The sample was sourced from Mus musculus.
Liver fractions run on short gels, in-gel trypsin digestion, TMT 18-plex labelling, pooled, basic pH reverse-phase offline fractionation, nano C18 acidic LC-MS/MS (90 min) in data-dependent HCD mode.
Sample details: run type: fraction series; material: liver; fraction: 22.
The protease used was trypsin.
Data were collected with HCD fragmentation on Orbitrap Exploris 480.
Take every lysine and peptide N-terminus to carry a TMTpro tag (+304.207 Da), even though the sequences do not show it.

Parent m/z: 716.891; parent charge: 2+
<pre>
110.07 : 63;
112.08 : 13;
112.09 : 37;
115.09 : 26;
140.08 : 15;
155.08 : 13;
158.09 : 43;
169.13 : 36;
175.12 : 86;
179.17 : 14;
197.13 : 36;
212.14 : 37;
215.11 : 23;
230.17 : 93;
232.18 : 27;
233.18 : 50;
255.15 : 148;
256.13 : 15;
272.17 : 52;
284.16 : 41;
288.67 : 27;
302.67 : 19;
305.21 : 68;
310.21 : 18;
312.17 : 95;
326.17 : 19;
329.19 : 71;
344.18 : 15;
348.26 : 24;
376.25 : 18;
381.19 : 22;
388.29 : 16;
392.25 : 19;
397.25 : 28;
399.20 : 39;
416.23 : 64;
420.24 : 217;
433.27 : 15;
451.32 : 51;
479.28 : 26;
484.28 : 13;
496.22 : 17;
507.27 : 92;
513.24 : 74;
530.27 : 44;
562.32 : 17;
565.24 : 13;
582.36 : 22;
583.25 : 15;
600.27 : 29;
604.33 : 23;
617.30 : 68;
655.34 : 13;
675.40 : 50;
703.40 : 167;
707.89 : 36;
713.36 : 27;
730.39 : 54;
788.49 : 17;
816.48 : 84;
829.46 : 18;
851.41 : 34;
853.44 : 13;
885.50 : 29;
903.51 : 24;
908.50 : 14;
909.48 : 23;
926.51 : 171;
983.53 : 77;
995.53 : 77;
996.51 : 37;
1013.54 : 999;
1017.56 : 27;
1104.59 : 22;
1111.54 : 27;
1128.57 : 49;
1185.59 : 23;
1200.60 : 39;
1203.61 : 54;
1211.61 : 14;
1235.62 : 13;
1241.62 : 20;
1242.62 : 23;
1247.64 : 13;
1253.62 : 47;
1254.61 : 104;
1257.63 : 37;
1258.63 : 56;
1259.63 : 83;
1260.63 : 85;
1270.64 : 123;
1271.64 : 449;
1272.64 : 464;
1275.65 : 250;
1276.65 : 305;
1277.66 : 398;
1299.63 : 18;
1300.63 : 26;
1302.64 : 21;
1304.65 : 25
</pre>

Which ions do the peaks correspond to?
[(1013.54, "y_10"), (420.24, "b_1"), (926.51, "y_9"), (703.40, "b_4"), (255.15, "y_2-NH3"), (312.17, "y_3-NH3"), (507.27, "b_2"), (175.12, "y_1"), (816.48, "b_5"), (995.53, "y_10-H2O"), (513.24, "y_5-NH3"), (329.19, "y_3"), (617.30, "y_6"), (305.21, "whole tag"), (416.23, "y_4"), (730.39, "y_7"), (272.17, "y_2"), (675.40, "a_4"), (530.27, "y_5"), (158.09, "y_1-NH3"), (284.16, "int. SPV"), (399.20, "y_4-NH3"), (112.09, "R-NH3 immonium"), (996.51, "y_10-NH3"), (707.89, "parent-H2O++"), (169.13, "int. PV-CO"), (197.13, "int. PV"), (600.27, "y_6-NH3"), (885.50, "b_6-H2O"), (397.25, "int. SPVL"), (1017.56, "b_7"), (713.36, "y_7-NH3"), (479.28, "a_2"), (903.51, "b_6"), (909.48, "y_9-NH3"), (604.33, "b_3"), (1104.59, "b_8"), (392.25, "a_1"), (310.21, "int. PVL"), (829.46, "y_8"), (788.49, "a_5"), (908.50, "y_9-H2O"), (155.08, "int. GP")]

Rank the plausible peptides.
DSPVLSNSGPR
ID confidence: 99%

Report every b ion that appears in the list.
b1, b2, b3, b4, b5, b6, b7 and b8.